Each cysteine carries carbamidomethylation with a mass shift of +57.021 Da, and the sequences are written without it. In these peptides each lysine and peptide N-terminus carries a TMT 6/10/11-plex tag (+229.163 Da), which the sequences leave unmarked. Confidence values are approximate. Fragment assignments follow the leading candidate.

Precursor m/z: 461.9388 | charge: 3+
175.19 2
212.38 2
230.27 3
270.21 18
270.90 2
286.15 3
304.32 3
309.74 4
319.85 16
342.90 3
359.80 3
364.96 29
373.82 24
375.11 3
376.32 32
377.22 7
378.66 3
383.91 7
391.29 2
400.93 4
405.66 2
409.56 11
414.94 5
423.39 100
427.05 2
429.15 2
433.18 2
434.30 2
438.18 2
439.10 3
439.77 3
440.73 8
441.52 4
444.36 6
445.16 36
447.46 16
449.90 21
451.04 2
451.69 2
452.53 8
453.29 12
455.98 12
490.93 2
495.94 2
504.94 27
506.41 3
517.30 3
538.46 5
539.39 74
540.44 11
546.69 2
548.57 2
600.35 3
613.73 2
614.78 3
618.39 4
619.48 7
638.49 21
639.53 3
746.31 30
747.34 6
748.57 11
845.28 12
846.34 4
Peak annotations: 376.32 [y(1) +K], 539.39 [y(2) +Y], 270.21 [y(2)++], 638.49 [y(3) +V], 319.85 [y(3)++], 383.91 [y(4)++ +Q], 517.30 [b(2) +TW], 618.39 [b(3) +T], 746.31 [b(4) +Q], 373.82 [b(4)++], 423.39 [b(5)++ +V], 504.94 [b(6)++ +Y], 600.35 [b(3)-H2O], 364.96 [b(4)-H2O++], 455.98 [parent-H2O+++], 377.22 [y(1) isotope], 540.44 [y(2) isotope], 639.53 [y(3) isotope], 747.34 [b(4) isotope]
Peptide candidates:
#1 TWTQVYK (near certain, 99%)
Mods: only the fixed ones | Elemental formula: C60[13C]8H104N12[15N]2O16 | Monoisotopic mass: 1382.7964 Da | Error: -1.3 ppm | Bonds covered: 5 of 6 | Protein match: DNA topoisomerase 2-beta (TOP2B, Q02880) | Location: 951-957 | Neutral mass: 1382.795 Da

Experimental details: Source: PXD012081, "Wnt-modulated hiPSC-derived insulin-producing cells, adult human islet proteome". The sample analysed here came from Homo sapiens. Sample details: run type: fraction series; material: hiPSC-derived pancreatic endocrine cells and adult pancreatic islets (mixed in TMT pool); extract: basic pH reversed-phase peptide fraction. The protease used was trypsin. Tandem mass spectra were obtained on Orbitrap Fusion by means of CID fragmentation. Fragment masses are of low resolution, good to about 0.5 m/z.